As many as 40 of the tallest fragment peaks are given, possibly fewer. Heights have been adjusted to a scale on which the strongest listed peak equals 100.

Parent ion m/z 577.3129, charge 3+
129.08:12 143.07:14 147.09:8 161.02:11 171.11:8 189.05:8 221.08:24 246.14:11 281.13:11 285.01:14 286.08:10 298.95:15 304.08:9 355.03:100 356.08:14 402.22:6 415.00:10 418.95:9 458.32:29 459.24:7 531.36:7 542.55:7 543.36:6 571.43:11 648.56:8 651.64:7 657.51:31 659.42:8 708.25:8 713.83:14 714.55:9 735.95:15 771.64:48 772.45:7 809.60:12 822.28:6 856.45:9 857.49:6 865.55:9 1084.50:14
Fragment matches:
  147.09 y1
  458.32 y4
  571.43 y5
  708.25 y6
  355.03 y6^2+
  657.51 y11^2+
  713.83 y12^2+
  771.64 y13^2+
  189.05 b2
  304.08 b3
  129.08 y1-H2O
  648.56 y11-H2O^2+
  171.11 b2-H2O
  161.02 a2
  459.24 y4 isotope
Leading candidate: STDISTFRNHLPLTK (0.99)
Modifications: none | Monoisotopic mass: 1728.9159 Da | Mass error: +0.6 ppm | Matched intensity: 55% | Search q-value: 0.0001 | Source protein: GH3 domain-containing protein (GHDC, Q8N2G8) | Position in protein: 87-101 | Organism: Homo sapiens

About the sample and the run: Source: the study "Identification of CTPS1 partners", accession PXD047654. Species: Homo sapiens. Digestion enzyme: trypsin. The spectra come from Orbitrap Fusion, and fragmentation was by HCD. The fragment scans are low resolution (about ±0.5 m/z).